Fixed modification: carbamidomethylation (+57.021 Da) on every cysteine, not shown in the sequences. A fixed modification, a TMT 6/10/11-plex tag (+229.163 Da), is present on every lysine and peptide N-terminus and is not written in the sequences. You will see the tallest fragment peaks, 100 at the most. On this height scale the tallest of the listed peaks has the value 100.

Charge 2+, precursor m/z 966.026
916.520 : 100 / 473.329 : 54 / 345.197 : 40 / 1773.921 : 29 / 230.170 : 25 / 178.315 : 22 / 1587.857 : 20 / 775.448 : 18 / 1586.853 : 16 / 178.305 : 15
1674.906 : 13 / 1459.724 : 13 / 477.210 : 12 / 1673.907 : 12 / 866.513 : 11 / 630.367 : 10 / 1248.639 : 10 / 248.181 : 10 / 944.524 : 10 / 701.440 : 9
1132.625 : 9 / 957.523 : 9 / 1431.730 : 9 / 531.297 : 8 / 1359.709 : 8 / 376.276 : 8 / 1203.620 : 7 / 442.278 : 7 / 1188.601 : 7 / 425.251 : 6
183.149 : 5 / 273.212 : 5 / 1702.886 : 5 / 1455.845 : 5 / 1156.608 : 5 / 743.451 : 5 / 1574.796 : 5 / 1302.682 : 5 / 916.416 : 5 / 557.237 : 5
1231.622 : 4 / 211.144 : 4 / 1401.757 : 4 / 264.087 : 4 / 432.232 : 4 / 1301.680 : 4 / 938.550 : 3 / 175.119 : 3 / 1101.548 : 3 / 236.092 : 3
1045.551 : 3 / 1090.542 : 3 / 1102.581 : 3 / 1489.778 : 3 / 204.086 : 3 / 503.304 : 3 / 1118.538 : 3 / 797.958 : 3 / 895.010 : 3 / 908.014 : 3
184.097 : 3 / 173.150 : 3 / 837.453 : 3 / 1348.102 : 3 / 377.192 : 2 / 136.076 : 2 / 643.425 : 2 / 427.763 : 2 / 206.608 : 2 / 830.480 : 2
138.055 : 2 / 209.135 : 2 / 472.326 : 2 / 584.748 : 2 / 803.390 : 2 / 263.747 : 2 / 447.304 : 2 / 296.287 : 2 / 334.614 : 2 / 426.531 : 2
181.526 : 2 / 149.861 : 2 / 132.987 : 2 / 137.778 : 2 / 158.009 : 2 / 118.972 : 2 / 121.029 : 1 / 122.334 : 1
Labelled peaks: 175.119 (y1 +R) | 442.278 (y4 +PLG) | 775.448 (y7 +YAV) | 1188.601 (y12) | 1301.680 (y13 +L) | 345.197 (b1 +D) | 432.232 (b2 +S) | 531.297 (b3 +V) | 630.367 (b4 +V) | 743.451 (b5 +L) | 830.480 (b6 +S) | 944.524 (b8 +GG) | 1156.608 (b10 +PD) | 1489.778 (b13 +YAV) | 425.251 (y4-NH3) | 503.304 (a3) | 957.523 (precursor-NH3^2) | 136.076 (Imm-Y) | 230.170 (whole tag) | 1302.682 (y13+i)
Candidate peptides:
  DSVVLSGGPDYAVPLGR	0.99
Modified residues: only the fixed ones
Chemical formula: C83[13C]4H140N21[15N]O27
Calculated monoisotopic mass: 1930.0363 Da
Share of listed intensity explained: 25%
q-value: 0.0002
Observed mass: 1930.037 Da

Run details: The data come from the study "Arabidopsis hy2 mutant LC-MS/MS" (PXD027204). Sample species: Arabidopsis thaliana. Sample conditions: strain: Col-4; material: seedlings; genotype: wild type; medium: half-strength Murashige and Skoog, 1% sucrose, agar; fraction: 5. The proteins were cleaved with trypsin. The spectra come from Orbitrap Fusion Lumos, and fragmentation was by HCD.